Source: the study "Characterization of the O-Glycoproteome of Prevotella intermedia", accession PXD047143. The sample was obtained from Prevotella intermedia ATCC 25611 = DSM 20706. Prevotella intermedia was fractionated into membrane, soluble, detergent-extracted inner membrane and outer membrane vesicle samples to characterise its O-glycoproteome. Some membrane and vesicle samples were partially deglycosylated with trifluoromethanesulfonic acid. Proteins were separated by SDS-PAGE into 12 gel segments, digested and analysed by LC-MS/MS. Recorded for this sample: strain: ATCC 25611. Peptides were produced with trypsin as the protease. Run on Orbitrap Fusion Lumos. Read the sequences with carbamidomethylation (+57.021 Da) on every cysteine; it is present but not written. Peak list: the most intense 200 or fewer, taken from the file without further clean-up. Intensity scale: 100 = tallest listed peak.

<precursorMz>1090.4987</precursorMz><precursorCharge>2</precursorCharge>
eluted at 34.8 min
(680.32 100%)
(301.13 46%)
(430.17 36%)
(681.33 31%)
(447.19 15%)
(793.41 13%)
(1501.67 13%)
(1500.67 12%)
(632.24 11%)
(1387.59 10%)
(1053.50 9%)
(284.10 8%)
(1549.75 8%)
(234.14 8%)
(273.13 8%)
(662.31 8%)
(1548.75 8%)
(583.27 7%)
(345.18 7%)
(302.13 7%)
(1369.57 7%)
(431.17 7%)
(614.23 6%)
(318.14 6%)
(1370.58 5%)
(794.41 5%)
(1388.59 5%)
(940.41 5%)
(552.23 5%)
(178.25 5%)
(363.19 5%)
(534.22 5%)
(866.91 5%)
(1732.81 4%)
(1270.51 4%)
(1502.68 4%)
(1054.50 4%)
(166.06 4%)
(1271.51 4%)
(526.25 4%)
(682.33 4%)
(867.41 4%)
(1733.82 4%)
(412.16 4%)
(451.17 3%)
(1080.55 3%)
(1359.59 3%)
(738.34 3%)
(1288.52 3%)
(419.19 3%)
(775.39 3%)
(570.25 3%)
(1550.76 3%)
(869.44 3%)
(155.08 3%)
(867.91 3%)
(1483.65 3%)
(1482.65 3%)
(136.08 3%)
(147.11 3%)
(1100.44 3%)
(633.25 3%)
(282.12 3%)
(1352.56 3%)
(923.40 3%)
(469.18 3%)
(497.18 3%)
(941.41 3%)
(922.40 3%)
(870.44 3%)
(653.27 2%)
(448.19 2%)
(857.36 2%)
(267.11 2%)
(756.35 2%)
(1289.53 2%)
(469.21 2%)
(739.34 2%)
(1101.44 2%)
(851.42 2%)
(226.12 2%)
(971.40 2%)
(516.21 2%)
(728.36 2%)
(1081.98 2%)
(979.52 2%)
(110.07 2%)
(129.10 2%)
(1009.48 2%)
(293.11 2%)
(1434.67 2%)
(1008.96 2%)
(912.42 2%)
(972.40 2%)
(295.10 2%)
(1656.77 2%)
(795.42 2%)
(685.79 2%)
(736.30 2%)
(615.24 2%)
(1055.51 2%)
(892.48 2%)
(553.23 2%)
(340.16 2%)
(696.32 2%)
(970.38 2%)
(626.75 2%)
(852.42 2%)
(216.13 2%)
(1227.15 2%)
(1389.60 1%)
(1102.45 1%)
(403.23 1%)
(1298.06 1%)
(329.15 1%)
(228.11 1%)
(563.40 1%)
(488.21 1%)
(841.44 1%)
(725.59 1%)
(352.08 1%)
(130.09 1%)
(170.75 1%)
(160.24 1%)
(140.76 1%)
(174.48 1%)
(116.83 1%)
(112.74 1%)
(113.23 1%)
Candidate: YHEW(ox)PQNETSVIPGYESK
Conf.: 90%
Other contenders: -
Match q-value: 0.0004; Neutral mass: 2178.983 Da; Order not shown by the fragments: P5-Q6, T9-S10
Interpreted peaks:
680.32	y6
301.13	b2
430.17	b3
681.33	y6 iso1
447.19	int(PGYE)
793.41	y7
1501.67	b12 iso1
1500.67	b12
632.24	b4
1387.59	b11
1549.75	y14 iso1
234.14	y2
273.13	a2
1548.75	y14
583.27	y5
345.18	y3-H2O
302.13	b2 iso1
1369.57	b11-H2O
431.17	b3 iso1
614.23	b4-H2O
318.14	int(PGY)
1370.58	b11-H2O iso1
794.41	y7 iso1
1388.59	b11 iso1
363.19	y3
534.22	int(PGYES)
866.91	y15-H2O++
1732.81	y15-H2O
1270.51	b10-H2O
1502.68	b12 iso2
1271.51	b10-H2O iso1
526.25	y4
682.33	y6 iso2
867.41	y15-H2O++ iso1
1733.82	y15-H2O iso1
412.16	b3-H2O
1080.55	y10
1359.59	a11
1288.52	b10
775.39	y7-H2O
570.25	int(PQNET)
1550.76	y14 iso2
155.08	int(PG)
867.91	y15-H2O++ iso2
1483.65	b12-NH3
1482.65	b12-H2O
136.08	Y immonium
147.11	y1
1100.44	b8
633.25	b4 iso1
448.19	int(PGYE) iso1
857.36	b6
267.11	int(HE)
1289.53	b10 iso1
1101.44	b8 iso1
226.12	int(PQ)
971.40	b7
1081.98	precursor-NH3++
110.07	H immonium
129.10	y1-H2O
293.11	int(YE)
1434.67	y13-NH3
1008.96	y17++
972.40	b7 iso1
795.42	y7 iso2
685.79	b11-NH3++
615.24	b4-H2O iso1
892.48	y8
340.16	int(PQN)
216.13	y2-H2O
1389.60	b11 iso2
1102.45	b8 iso2
130.09	y1-NH3